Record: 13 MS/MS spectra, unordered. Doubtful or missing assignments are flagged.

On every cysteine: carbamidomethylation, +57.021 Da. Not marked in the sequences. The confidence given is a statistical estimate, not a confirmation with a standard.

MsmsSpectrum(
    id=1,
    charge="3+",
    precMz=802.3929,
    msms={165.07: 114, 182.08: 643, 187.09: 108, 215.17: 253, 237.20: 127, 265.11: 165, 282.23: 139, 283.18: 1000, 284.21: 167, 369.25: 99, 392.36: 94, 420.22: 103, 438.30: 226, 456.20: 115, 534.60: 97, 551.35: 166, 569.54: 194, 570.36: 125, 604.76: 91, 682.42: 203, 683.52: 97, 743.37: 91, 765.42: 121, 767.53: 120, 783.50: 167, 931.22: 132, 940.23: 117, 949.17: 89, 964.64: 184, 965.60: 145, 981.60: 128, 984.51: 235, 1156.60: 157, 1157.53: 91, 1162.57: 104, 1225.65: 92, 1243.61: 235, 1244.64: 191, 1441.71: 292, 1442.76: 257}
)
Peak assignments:
182.08,y1 +Y
283.18,y2 +T
964.64,y9
1162.57,y11 +PT
743.37,b7
984.51,b10 +AGL
1156.60,b12 +TA
1243.61,b13 +S
1441.71,b15 +PT
949.17,b20^2
265.11,y2-H2O
1225.65,b13-H2O
940.23,b20-H2O^2
965.60,y9 M+1
1157.53,b12 M+1
1244.64,b13 M+1
1442.76,b15 M+1
Call: SSGNLHM[+15.9949]AGLTASPTPPSSSIITY
ID confidence: fairly confident, 90%
Share of listed intensity explained: 56%; Backbone bonds with an ion: 8 of 23; Source protein: Serine/threonine-protein kinase tousled-like 1 (TLK1, Q9UKI8)

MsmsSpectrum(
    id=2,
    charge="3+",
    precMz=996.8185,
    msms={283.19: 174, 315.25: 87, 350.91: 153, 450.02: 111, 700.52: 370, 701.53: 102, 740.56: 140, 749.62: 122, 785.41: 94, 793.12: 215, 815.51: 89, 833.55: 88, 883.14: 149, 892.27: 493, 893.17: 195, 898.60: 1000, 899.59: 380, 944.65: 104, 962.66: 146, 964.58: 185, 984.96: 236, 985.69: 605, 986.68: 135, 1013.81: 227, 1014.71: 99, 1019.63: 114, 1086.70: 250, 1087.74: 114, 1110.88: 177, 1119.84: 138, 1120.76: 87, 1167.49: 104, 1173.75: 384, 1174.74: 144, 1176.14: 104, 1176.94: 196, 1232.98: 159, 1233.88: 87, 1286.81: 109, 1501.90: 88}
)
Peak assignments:
700.52,y8
350.91,y8^2
898.60,y10 +PT
450.02,y10^2
985.69,y11 +S
1086.70,y12 +T
1173.75,y13 +S
1286.81,y14 +L
1501.90,y16 +SQ
984.96,y20^2
1013.81,y21^2 +G
315.25,b3 +SVQ
833.55,b9
962.66,b10 +E
1019.63,b11 +G
815.51,b9-H2O
944.65,b10-H2O
701.53,y8 M+1
899.59,y10 M+1
986.68,y11 M+1
1087.74,y12 M+1
1174.74,y13 M+1
Call: SVQSSSGSLEGPPSWSQLSTSPTPGSAAAAR via the M+1 peak
ID confidence: fairly confident, 90%
Share of listed intensity explained: 63%; Backbone bonds with an ion: 11 of 30; Source protein: Serine/threonine-protein kinase tousled-like 1 (TLK1, Q9UKI8)

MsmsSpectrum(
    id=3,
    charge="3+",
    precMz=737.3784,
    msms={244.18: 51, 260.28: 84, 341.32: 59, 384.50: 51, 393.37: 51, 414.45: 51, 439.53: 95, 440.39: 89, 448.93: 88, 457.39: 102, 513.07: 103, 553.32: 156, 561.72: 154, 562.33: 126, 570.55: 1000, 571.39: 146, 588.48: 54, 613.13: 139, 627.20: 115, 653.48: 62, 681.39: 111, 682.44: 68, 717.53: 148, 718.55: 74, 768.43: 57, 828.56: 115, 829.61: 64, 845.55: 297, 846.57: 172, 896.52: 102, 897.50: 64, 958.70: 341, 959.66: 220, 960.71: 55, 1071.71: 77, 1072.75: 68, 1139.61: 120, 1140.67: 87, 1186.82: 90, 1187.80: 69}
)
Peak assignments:
260.28,y2 +LK
588.48,y5 +NTI
717.53,y6 +E
845.55,y7 +Q
958.70,y8 +L
1071.71,y9 +I
1186.82,y10 +D
553.32,b5
681.39,b6 +Q
341.32,b6^2
768.43,b7 +S
896.52,b8 +Q
448.93,b8^2
513.07,b9^2 +Q
1139.61,b10 +D
570.55,b10^2
627.20,b11^2 +I
457.39,y4-NH3
828.56,y7-NH3
653.48,a6
718.55,y6 M+1
846.57,y7 M+1
897.50,b8 M+1
959.66,y8 M+1
1140.67,b10 M+1
1187.80,y10 M+1
Call: PFGHNQSQQDILQENTILK
ID confidence: confident, 99%
Share of listed intensity explained: 77%; Backbone bonds with an ion: 11 of 18

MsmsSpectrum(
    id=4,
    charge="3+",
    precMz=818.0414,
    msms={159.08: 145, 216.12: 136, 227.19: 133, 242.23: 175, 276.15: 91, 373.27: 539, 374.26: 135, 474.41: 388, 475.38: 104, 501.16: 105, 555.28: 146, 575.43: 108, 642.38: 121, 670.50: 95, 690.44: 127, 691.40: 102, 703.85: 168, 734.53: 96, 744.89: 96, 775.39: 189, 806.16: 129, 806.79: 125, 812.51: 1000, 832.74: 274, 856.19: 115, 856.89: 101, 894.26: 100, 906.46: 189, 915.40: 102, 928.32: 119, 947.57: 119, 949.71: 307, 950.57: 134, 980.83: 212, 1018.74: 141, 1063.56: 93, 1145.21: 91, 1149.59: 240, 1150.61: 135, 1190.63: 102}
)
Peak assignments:
276.15,y2 +EK
373.27,y3 +P
474.41,y4 +T
690.44,y6 +SE
947.57,y8 +KE
1149.59,y10 +SD
575.43,y10^2
703.85,y13^2 +GSL
832.74,y16^2 +GSL
949.71,y18^2 +SF
775.39,y22^3
555.28,b5
642.38,b6 +S
1190.63,b12
915.40,b9-H2O
812.51,parent-H2O^3
374.26,y3 M+1
475.38,y4 M+1
1150.61,y10 M+1
Call: ESSNHSFGSLGSLSDKESETPEK
ID confidence: confident, 99%
Share of listed intensity explained: 63%; Backbone bonds with an ion: 12 of 22; Source protein: Serine/threonine-protein kinase tousled-like 1 (TLK1, Q9UKI8)

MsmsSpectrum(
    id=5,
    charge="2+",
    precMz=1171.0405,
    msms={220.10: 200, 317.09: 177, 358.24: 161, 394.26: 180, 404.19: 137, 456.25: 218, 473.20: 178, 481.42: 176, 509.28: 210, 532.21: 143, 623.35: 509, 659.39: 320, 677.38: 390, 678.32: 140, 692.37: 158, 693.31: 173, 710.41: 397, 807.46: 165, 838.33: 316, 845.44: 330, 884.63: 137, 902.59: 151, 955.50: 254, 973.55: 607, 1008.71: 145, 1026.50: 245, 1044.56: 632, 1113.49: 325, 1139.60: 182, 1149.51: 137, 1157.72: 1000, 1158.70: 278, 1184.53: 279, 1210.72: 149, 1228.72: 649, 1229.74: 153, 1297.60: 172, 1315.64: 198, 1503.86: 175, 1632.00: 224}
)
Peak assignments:
220.10,y2 +SN
394.26,y4 +SS
509.28,y5 +N[+0.9840]
623.35,y6 +N
710.41,y7 +S
838.33,y9 +GA
1026.50,y11 +TS
1113.49,y12 +S
1184.53,y13 +A
1297.60,y14 +I
677.38,b7
845.44,b9 +PA
902.59,b10 +G
973.55,b11 +A
1044.56,b12 +A
1157.72,b13 +I
1228.72,b14 +A
1315.64,b15 +S
1503.86,b17 +TS
1632.00,b19 +GA
692.37,y7-H2O
693.31,y7-NH3
659.39,b7-H2O
884.63,b10-H2O
955.50,b11-H2O
1139.60,b13-H2O
1210.72,b14-H2O
678.32,b7 M+1
1158.70,b13 M+1
1229.74,b14 M+1
Call: KSVSTSSPAGAAIASTSGASNN[+0.9840]SSSN
ID confidence: leaning, 70%
Next best: KSVSTSSPAGAAIASTSGASN[+0.9840]NSSSN, doubtful, 20%; KSVSTSSPAGAAIASTSGASNNSSSN[+0.9840], doubtful, 5%
The doubt is over which residue is modified.
Source protein: Serine/threonine-protein kinase tousled-like 2 (TLK2, Q86UE8)

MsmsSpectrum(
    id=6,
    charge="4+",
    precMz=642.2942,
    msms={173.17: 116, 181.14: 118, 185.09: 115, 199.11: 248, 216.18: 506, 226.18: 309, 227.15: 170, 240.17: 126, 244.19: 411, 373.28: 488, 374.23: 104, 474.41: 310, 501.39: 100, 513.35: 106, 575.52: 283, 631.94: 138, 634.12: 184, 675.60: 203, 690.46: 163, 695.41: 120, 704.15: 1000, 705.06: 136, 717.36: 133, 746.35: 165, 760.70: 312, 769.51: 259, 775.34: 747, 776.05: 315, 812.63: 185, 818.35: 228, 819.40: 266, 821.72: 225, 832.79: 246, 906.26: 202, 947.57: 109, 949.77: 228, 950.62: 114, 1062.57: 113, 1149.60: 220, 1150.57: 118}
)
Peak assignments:
373.28,y3 +PEK
474.41,y4 +T
690.46,y6 +SE
819.40,y7 +E
947.57,y8 +K
1062.57,y9 +D
1149.60,y10 +S
575.52,y10^2
631.94,y11^2 +L
675.60,y12^2 +S
704.15,y13^2 +G
760.70,y14^2 +L
832.79,y16^2 +GS
906.26,y17^2 +F
949.77,y18^2 +S
717.36,y20^3 +NH
746.35,y21^3 +S
775.34,y22^3 +S
818.35,y23^3 +E
244.19,b2 +NE
226.18,b2-H2O
216.18,a2
374.23,y3 M+1
1150.57,y10 M+1
Call: NESSNHSFGSLGSLSDKESETPEK
ID confidence: confident, 99%
Share of listed intensity explained: 73%; Backbone bonds with an ion: 18 of 23; Source protein: Serine/threonine-protein kinase tousled-like 1 (TLK1, Q9UKI8)

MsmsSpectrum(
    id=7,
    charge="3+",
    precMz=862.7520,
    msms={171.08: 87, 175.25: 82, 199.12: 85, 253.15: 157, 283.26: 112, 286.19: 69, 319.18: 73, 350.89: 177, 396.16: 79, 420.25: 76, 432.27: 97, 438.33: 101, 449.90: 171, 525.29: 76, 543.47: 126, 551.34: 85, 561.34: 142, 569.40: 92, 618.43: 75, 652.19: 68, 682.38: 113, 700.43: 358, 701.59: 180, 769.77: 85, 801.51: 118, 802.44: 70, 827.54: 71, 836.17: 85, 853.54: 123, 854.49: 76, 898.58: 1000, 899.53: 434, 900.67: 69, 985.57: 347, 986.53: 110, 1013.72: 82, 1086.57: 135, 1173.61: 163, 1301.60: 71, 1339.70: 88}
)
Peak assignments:
175.25,y1 +R
700.43,y8
350.89,y8^2
801.51,y9 +T
898.58,y10 +P
449.90,y10^2
985.57,y11 +S
1086.57,y12 +T
1173.61,y13 +S
1013.72,y21^2
319.18,b4
432.27,b5 +L
561.34,b6 +E
618.43,b7 +G
682.38,y8-H2O
836.17,b17-H2O^2 or y17-NH3^2
701.59,y8 M+1
802.44,y9 M+1
986.53,y11 M+1
Call: SSGSLEGPPSWSQLSTSPTPGSAAAAR
ID confidence: fairly confident, 90%
Share of listed intensity explained: 62%; Backbone bonds with an ion: 11 of 26; Source protein: Serine/threonine-protein kinase tousled-like 1 (TLK1, Q9UKI8)

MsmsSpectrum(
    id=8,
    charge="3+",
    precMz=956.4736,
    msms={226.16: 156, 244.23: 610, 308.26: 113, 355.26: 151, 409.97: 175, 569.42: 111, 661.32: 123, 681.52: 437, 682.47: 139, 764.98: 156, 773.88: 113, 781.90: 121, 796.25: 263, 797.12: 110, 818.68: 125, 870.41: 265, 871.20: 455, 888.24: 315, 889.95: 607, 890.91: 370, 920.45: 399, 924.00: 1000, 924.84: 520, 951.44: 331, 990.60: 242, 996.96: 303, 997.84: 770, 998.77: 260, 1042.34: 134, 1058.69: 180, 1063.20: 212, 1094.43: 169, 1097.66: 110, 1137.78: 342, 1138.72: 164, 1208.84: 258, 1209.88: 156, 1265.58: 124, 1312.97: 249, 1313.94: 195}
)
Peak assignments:
244.23,y2 +PK
681.52,y6
818.68,y7 +H
409.97,y7^2
990.60,y9 +GD
1137.78,y10 +F
569.42,y10^2
1208.84,y11 +A
796.25,y15^2
888.24,y17^2 +PS
773.88,b15^2
1094.43,b21^2
1312.97,b25^2
226.16,y2-H2O
781.90,b16-H3PO4^2
355.26,b4-H2O or y3-NH3
924.00,parent-H3PO4^3
682.47,y6 M+1
1138.72,y10 M+1
1209.88,y11 M+1
Call: TPSSSVRPNS[+79.9663]PSPTALAFGDHPIVQPK
ID confidence: tentative, 40%
Next best: T[+79.9663]PSSSVRPNSPSPTALAFGDHPIVQPK, doubtful, 20%; TPSSSVRPNSPS[+79.9663]PTALAFGDHPIVQPK, doubtful, 10%; TPS[+79.9663]SSVRPNSPSPTALAFGDHPIVQPK, doubtful, 10%
The doubt is over which residue is modified.

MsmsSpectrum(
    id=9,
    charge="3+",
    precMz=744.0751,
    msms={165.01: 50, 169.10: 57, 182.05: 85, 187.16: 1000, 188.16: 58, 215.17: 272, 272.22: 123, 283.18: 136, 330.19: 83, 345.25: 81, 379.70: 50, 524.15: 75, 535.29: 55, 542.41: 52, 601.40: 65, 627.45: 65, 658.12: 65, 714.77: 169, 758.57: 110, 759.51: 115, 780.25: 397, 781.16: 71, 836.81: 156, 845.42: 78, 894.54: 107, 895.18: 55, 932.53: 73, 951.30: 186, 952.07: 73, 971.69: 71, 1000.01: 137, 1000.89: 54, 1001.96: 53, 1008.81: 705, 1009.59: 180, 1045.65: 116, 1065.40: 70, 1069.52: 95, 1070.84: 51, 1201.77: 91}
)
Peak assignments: nothing assigned
Call: none found

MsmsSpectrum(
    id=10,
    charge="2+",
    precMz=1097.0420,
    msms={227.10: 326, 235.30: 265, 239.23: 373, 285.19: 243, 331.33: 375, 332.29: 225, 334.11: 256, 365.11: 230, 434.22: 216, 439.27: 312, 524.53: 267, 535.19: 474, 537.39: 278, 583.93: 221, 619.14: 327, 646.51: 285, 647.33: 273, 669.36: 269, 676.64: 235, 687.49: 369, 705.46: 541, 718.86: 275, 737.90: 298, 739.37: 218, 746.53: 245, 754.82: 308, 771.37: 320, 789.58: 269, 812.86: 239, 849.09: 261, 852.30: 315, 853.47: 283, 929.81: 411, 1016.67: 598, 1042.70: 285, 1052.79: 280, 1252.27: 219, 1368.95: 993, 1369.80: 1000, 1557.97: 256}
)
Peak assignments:
331.33,y3 +PSK
646.51,y6 +LTT
929.81,y9 +PSV
1016.67,y10 +S
1368.95,y14
535.19,b5
705.46,b7-H2O
1369.80,y14 M+1
Call: DSM[+15.9949]NATSTPAALSPSVLTTPSK via the M+1 peak
ID confidence: fairly confident, 90%
Share of listed intensity explained: 35%; Backbone bonds with an ion: 6 of 21; Source protein: Protein HIRA (HIRA, P54198)

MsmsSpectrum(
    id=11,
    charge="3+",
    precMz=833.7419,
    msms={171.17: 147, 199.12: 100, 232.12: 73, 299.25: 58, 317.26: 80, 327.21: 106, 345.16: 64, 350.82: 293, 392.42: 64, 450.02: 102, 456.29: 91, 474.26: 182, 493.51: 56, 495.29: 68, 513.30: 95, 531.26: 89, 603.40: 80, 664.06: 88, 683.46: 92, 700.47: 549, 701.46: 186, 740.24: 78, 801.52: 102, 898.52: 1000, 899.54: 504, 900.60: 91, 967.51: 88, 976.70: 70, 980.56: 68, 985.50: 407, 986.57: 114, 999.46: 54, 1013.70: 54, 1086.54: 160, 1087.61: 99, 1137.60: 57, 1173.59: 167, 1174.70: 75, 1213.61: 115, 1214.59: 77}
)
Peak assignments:
317.26,y3 +AAR
603.40,y7
700.47,y8 +P
350.82,y8^2
898.52,y10 +PT
450.02,y10^2
985.50,y11 +S
493.51,y11^2
1086.54,y12 +T
1173.59,y13 +S
1013.70,y21^2
232.12,b3 +SGS
345.16,b4 +L
474.26,b5 +E
531.26,b6 +G
1213.61,b12
664.06,b13^2 +L
299.25,y3-H2O
683.46,y8-NH3
967.51,y11-H2O
327.21,b4-H2O
456.29,b5-H2O
513.30,b6-H2O
980.56,b10-H2O
801.52,y9 or b16^2
701.46,y8 M+1
899.54,y10 M+1
986.57,y11 M+1
1087.61,y12 M+1
1174.70,y13 M+1
1214.59,b12 M+1
Call: SGSLEGPPSWSQLSTSPTPGSAAAAR
ID confidence: confident, 99%
Share of listed intensity explained: 88%; Backbone bonds with an ion: 12 of 25; Source protein: Serine/threonine-protein kinase tousled-like 1 (TLK1, Q9UKI8)

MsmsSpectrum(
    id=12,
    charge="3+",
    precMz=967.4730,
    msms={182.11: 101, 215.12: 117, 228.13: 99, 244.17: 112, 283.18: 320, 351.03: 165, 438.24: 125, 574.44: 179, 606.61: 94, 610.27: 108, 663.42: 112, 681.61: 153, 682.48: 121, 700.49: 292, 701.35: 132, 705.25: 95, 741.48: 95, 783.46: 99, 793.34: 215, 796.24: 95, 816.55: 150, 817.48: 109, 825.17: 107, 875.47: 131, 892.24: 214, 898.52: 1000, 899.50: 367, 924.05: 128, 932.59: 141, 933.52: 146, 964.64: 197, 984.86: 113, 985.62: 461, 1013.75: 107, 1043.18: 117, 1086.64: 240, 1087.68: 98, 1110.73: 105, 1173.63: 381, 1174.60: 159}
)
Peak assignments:
700.49,y8
351.03,y8^2
898.52,y10 +PT
985.62,y11 +S
1086.64,y12 +T
1173.63,y13 +S
1013.75,y21^2
875.47,b9
438.24,b9^2
932.59,b10 +G
783.46,y9-H2O
228.13,b2 or y2-H2O
701.35,y8 M+1
899.50,y10 M+1
1087.68,y12 M+1
1174.60,y13 M+1
Call: VQSSSGSLEGPPSWSQLSTSPTPGSAAAAR
ID confidence: fairly confident, 90%
Share of listed intensity explained: 55%; Backbone bonds with an ion: 7 of 29; Source protein: Serine/threonine-protein kinase tousled-like 1 (TLK1, Q9UKI8)

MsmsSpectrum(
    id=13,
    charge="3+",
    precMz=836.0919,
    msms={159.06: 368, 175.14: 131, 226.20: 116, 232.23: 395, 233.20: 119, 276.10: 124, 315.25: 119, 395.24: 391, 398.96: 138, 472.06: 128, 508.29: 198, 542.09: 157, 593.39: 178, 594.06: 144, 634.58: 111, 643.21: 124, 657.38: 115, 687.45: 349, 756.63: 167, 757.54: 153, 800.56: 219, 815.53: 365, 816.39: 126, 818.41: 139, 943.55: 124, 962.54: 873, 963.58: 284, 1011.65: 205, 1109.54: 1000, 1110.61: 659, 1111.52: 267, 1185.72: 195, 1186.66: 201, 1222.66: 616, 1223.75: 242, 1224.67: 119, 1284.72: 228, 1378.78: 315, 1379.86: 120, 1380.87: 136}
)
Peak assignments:
175.14,y1 +R
232.23,y2 +G
395.24,y3 +Y
508.29,y4 +L
315.25,b3 +ISN
657.38,b6 +KVD
756.63,b7 +V
472.06,b8^2 +W
1185.72,b11 +SVG
593.39,b11^2
1284.72,b12 +V
643.21,b12^2
943.55,y7-NH3
1011.65,b9-H2O
159.06,imm. W
Call: ISNKVDVWSVGVIFYQ[+0.9840]CLYGR via the M+2 peak
ID confidence: leaning, 80%
Next best: ISNKVDVWSVGVIFYQCLYGR via the M+3 peak, doubtful, 5%
Either deamidation, or the instrument picked a heavier isotope.
Source protein: Serine/threonine-protein kinase tousled-like 2 (TLK2, Q86UE8)

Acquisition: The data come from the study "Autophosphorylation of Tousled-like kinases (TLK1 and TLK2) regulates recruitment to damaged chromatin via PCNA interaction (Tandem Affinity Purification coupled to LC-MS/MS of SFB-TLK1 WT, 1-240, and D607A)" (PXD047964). The sample comes from Homo sapiens. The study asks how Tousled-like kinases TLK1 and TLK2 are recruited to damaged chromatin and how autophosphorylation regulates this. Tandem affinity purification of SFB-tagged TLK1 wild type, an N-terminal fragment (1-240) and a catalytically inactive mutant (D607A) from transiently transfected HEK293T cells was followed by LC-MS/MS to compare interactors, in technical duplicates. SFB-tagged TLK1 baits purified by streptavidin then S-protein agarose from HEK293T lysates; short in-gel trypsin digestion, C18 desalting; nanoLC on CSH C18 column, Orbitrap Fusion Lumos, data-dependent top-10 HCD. The proteins underwent trypsin digestion. Instrument: Orbitrap Fusion Lumos. Fragments were measured at unit resolution, so match them within 0.5 m/z.